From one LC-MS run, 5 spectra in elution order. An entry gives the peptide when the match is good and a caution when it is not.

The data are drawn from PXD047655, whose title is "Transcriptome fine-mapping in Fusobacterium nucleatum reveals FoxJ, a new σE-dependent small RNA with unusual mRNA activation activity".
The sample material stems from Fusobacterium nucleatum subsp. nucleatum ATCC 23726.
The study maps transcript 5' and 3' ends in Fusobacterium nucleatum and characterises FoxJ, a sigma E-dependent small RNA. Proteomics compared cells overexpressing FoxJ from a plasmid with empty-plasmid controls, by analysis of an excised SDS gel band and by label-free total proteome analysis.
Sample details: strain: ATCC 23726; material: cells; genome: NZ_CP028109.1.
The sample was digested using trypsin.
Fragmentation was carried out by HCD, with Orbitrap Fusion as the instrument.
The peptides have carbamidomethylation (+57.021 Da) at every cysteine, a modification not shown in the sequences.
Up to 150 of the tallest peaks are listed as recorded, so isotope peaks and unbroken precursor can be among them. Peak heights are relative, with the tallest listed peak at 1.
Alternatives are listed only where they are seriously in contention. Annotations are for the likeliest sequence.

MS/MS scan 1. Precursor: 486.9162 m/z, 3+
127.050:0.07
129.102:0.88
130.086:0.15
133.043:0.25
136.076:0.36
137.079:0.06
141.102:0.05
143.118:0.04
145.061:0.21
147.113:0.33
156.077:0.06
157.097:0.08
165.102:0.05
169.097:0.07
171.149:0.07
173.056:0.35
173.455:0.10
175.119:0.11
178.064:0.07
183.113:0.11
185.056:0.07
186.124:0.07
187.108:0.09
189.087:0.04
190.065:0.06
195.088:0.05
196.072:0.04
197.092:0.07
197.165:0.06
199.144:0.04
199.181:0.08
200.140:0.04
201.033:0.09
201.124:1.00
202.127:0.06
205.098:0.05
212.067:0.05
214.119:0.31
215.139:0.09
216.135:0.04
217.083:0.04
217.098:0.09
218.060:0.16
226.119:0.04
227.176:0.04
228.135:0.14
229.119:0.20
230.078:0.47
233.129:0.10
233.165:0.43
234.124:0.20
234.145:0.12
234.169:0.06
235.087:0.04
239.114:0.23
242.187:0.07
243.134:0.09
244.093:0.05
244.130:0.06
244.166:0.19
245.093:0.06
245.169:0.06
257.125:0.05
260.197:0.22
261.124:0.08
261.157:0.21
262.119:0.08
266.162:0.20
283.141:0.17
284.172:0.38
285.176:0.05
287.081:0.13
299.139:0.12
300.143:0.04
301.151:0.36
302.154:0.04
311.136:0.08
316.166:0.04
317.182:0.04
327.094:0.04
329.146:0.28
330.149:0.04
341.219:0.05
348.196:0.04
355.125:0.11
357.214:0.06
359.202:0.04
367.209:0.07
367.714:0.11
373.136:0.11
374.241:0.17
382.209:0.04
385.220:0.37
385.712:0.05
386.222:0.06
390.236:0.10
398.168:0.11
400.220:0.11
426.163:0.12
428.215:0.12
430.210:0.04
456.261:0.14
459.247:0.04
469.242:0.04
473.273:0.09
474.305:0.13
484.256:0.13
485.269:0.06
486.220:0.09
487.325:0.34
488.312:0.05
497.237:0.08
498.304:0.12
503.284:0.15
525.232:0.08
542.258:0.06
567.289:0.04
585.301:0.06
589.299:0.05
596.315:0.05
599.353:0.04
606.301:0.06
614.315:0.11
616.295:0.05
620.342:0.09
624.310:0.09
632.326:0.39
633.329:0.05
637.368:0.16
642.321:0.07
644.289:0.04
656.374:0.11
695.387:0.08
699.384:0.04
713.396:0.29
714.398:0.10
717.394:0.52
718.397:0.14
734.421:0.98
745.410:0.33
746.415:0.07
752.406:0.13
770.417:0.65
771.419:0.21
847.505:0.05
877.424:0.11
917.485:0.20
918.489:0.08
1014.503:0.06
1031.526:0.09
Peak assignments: 147.113 y1, 284.172 y2, 385.220 y3, 498.304 y4, 599.353 y5, 656.374 y6, 713.396 y7, 770.417 y8, 385.712 y8(2+), 917.485 y9, 459.247 y9(2+), 1031.526 y10, 173.056 b2, 230.078 b3, 329.146 b4, 428.215 b5, 542.258 b6, 129.102 y1-18, 130.086 y1-17, 266.162 y2-18, 367.209 y3-18, 695.387 y7-18, 348.196 y7-18(2+), 752.406 y8-18, 1014.503 y10-17, 212.067 b3-18, 311.136 b4-18, 525.232 b6-17, 145.061 a2, 301.151 a4, 400.220 a5, 214.119 GGV internal, 262.119 FGG internal, 285.176 y2 M+1, 302.154 a4 M+1, 330.149 b4 M+1, 386.222 y3 M+1, 714.398 y7 M+1, 771.419 y8 M+1, 918.489 y9 M+1
Candidate: N(+0.98)GGVVNFGGGTITHK
Confidence: 98%
Calculated mass: 1457.7263 Da
Bond coverage: 13 of 14
Residues the ladder does not order: N1-G2

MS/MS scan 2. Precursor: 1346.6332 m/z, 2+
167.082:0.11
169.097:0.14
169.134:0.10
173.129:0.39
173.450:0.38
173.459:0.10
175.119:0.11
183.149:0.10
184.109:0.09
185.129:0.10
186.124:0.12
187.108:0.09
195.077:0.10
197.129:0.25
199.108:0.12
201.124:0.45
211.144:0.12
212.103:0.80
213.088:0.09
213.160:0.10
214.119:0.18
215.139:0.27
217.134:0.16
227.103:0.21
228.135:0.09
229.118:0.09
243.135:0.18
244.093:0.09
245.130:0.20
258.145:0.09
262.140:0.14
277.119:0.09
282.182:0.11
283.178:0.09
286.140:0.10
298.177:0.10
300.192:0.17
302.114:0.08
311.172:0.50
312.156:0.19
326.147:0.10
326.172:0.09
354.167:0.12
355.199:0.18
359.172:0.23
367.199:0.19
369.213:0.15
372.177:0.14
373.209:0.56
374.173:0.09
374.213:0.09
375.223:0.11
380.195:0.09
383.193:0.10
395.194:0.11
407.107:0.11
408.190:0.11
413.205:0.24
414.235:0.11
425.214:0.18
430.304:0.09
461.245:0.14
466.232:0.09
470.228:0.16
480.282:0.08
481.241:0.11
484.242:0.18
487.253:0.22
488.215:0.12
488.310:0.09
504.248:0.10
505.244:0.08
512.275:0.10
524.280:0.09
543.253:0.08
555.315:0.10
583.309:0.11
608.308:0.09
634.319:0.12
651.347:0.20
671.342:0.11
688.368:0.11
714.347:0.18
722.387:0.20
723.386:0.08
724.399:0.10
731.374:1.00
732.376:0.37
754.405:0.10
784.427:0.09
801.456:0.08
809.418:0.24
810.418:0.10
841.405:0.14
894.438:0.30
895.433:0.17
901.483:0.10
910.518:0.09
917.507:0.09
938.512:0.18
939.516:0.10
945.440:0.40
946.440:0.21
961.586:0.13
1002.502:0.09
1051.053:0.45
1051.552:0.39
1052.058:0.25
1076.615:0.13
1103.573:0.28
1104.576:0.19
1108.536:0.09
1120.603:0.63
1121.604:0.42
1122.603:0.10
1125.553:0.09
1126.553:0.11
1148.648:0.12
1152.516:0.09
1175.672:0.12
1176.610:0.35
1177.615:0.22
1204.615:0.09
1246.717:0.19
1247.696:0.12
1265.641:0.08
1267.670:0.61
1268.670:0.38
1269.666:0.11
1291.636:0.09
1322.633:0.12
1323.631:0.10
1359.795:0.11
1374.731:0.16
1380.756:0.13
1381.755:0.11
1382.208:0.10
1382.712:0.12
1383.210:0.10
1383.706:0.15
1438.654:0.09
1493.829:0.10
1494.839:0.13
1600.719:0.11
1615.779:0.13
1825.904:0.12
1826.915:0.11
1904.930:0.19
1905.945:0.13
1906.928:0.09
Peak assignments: 373.209 y3, 487.253 y4, 634.319 y5, 731.374 y6, 894.438 y7, 1152.516 y9, 1322.633 y11, 1600.719 y13, 201.124 b2, 300.192 b3, 414.235 b4, 724.399 b7, 258.145 y2-18, 355.199 y3-18, 470.228 y4-17, 714.347 y6-17, 282.182 b3-18, 608.308 b6-17, 173.129 a2, 286.140 DGL internal, 311.172 VNP internal, 326.147 NPN internal, 354.167 LEE-18 internal, 359.172 PFN internal, 372.177 LEE internal, 408.190 YPF internal, 425.214 VNPN internal, 488.215 FNPE internal, 374.213 y3 M+1, 732.376 y6 M+1, 1323.631 y11 M+1
Candidate: SIVNPNVFGYYDGLEEYPFNPEK isolated at M+1
Confidence: 98%
Calculated mass: 2690.2540 Da
Bond coverage: 12 of 22
Residues the ladder does not order: S1-I2, P5-V7, F8-Y10, Y11-D12, G13-L14, P21-K23

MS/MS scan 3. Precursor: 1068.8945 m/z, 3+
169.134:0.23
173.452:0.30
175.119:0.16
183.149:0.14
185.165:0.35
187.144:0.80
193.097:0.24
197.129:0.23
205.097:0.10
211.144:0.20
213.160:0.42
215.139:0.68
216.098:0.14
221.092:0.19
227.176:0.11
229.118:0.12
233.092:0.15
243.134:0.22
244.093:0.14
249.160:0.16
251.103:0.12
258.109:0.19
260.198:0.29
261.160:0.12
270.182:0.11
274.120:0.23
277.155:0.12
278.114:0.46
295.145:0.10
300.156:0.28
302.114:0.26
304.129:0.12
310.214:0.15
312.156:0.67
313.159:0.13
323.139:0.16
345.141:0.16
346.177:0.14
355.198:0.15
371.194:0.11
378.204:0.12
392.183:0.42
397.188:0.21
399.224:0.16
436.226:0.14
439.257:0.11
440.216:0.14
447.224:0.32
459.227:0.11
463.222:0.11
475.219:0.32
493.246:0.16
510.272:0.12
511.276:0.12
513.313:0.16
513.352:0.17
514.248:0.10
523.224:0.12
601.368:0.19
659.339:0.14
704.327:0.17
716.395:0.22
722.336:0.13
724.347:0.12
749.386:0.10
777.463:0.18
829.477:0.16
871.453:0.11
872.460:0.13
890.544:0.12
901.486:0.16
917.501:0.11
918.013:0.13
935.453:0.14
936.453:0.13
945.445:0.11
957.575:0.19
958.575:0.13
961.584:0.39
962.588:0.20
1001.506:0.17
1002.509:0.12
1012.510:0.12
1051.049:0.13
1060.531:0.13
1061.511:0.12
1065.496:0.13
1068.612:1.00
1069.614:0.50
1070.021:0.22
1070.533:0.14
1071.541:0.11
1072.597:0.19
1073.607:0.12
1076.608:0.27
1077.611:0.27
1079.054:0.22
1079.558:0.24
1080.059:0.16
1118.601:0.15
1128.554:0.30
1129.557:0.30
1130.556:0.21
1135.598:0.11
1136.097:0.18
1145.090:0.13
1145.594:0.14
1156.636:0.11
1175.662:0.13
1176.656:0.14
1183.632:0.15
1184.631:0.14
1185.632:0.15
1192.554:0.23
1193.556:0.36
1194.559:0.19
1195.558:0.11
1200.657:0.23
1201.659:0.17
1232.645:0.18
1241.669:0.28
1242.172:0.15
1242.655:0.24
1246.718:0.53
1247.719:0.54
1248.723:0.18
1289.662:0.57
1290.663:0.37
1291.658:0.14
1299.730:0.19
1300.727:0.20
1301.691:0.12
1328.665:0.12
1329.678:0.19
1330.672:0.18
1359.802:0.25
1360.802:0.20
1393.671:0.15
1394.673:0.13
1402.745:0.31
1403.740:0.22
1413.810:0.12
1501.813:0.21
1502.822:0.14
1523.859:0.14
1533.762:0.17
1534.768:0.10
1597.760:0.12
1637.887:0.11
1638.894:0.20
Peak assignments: 260.198 y2, 187.144 y3(2+), 601.368 y5, 716.395 y6, 829.477 y7, 957.575 y8, 1072.597 y9, 1200.657 y10, 1299.730 y11, 1079.054 y19(2+), 1135.598 y20(2+), 1241.669 y22(2+), 215.139 b2, 378.204 b3, 722.336 b7, 1183.632 y10-17, 1523.859 y13-18, 197.129 b2-18, 447.224 b4-18, 704.327 b7-18, 216.098 SAG internal, 258.109 AGE internal, 270.182 VLG internal, 300.156 GEI internal, 345.141 TNE internal, 371.194 AGEI internal, 399.224 GEIV internal, 958.575 y8 M+1, 1073.607 y9 M+1, 1079.558 y19(2+) M+1, 1080.059 y19(2+) M+2, 1136.097 y20(2+) M+1, 1184.631 y10-17 M+1, 1185.632 y10-17 M+2, 1201.659 y10 M+1, 1242.172 y22(2+) M+1, 1300.727 y11 M+1
Candidate: TLYSAGEIVLGVDTNEELVQDKIDNNILK isolated at M+1
Confidence: 55%
Alternative assignments: TLYSAGEIVLGVDTN(+0.98)EELVQDKIDNNILK [30%]
The 1 Da shift has two readings: isotope or deamidation.

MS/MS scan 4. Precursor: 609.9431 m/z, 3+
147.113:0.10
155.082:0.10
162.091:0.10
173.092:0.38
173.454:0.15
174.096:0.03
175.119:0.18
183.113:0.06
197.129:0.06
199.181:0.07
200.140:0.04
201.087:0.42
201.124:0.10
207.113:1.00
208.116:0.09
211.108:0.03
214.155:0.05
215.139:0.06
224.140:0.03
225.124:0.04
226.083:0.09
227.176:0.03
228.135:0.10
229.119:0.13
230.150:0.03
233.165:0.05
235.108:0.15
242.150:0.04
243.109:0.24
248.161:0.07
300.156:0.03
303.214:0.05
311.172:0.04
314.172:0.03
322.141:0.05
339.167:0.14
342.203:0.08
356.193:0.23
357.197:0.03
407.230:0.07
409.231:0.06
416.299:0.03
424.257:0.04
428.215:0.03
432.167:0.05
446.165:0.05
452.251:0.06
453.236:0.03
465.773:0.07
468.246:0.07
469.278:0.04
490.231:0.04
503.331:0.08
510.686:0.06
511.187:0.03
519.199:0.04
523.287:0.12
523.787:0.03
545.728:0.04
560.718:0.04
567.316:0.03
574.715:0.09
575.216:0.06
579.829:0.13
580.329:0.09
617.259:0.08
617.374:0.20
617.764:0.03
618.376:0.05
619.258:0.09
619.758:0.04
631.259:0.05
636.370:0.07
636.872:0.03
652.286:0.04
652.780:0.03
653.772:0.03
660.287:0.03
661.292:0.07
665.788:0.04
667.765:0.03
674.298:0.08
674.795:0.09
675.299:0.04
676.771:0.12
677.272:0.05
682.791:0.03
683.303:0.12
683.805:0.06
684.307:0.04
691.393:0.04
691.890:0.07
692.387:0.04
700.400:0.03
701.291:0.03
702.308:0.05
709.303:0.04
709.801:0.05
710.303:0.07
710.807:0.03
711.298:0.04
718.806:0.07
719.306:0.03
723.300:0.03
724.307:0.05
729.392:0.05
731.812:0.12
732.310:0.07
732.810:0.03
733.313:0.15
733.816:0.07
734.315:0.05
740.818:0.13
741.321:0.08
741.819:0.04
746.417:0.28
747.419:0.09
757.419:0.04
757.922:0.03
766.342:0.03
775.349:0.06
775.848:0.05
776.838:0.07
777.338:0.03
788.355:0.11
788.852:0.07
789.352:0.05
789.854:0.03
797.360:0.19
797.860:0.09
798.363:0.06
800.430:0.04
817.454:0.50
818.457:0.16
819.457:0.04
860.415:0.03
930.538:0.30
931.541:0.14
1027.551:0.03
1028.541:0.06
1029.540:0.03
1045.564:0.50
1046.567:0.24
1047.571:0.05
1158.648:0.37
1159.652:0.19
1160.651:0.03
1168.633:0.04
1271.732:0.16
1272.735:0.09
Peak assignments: 147.113 y1, 248.161 y2, 468.246 y4, 567.316 y5, 683.303 y11(2+), 740.818 y12(2+), 797.360 y13(2+), 235.108 b2, 230.150 y2-18, 674.298 y11-18(2+), 674.795 y11-17(2+), 731.812 y12-18(2+), 788.355 y13-18(2+), 207.113 a2, 322.141 GYT internal, 490.231 FIDN internal, 208.116 a2 M+1, 675.299 y11-17(2+) M+1, 683.805 y11(2+) M+1, 684.307 y11(2+) M+2, 732.310 y12-18(2+) M+1, 732.810 y12-18(2+) M+2, 741.321 y12(2+) M+1, 741.819 y12(2+) M+2, 788.852 y13-18(2+) M+1, 789.352 y13-18(2+) M+2, 789.854 y13-18(2+) M+3, 797.860 y13(2+) M+1, 798.363 y13(2+) M+2
Candidate: SFIDNFEEQLVGYTK plus a calcium ion in place of two protons (+37.947 Da), site not determined
Confidence: 60%

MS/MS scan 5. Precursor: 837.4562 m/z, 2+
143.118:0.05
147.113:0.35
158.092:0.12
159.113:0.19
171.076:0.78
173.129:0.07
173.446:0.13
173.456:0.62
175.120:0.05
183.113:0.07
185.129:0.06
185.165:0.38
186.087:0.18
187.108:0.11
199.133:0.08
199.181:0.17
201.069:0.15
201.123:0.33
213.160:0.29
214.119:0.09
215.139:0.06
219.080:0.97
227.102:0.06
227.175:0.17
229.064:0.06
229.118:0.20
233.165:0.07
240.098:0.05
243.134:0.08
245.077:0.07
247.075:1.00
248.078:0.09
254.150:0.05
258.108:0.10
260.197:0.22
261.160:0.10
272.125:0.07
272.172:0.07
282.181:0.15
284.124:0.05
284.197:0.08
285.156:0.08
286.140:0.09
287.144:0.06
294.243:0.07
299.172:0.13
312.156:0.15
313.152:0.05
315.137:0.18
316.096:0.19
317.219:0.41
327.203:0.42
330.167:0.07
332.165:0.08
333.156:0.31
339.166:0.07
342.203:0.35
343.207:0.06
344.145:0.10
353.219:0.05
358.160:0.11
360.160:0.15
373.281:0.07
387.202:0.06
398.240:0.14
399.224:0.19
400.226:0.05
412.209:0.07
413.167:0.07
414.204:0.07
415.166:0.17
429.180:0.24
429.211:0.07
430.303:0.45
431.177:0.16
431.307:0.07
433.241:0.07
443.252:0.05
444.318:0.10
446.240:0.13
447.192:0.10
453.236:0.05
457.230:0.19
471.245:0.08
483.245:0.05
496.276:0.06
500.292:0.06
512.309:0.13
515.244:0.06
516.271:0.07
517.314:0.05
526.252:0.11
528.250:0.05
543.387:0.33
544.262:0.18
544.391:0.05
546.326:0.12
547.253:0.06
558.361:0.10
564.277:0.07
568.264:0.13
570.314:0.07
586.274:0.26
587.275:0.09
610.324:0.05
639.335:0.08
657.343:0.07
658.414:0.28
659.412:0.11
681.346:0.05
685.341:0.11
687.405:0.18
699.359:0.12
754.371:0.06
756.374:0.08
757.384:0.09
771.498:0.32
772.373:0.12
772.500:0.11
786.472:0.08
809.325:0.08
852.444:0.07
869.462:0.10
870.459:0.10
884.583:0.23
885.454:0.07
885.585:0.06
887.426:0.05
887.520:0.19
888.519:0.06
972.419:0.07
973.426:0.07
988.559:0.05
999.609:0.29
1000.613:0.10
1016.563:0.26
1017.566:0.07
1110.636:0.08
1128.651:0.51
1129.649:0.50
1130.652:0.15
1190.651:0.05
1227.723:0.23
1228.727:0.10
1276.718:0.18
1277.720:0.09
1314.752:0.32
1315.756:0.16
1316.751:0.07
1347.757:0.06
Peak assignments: 147.113 y1, 260.197 y2, 317.219 y3, 430.303 y4, 543.387 y5, 658.414 y6, 771.498 y7, 884.583 y8, 999.609 y9, 1128.651 y10, 1227.723 y11, 1314.752 y12, 247.075 b2, 360.160 b3, 447.192 b4, 1110.636 y10-18, 229.064 b2-18, 429.180 b4-18, 528.250 b5-18, 219.080 a2, 332.165 a3, 284.197 ILG internal, 342.203 DIL internal, 344.145 VED internal, 358.160 EDI internal, 399.224 DILG internal, 431.177 SVED internal, 457.230 VEDI internal, 471.245 EDIL internal, 248.078 b2 M+1, 343.207 DIL internal M+1, 400.226 DILG internal M+1, 431.307 y4 M+1, 544.391 y5 M+1, 659.412 y6 M+1, 772.500 y7 M+1, 885.585 y8 M+1, 1000.613 y9 M+1, 1129.649 y10 M+1, 1130.652 y10 M+2, 1228.727 y11 M+1, 1315.756 y12 M+1, 1316.751 y12 M+2
Candidate: N(+0.98)MLSVEDILDILGIK
Confidence: 99%
Calculated mass: 1672.8957 Da
Bond coverage: 13 of 14
Residues the ladder does not order: N1-M2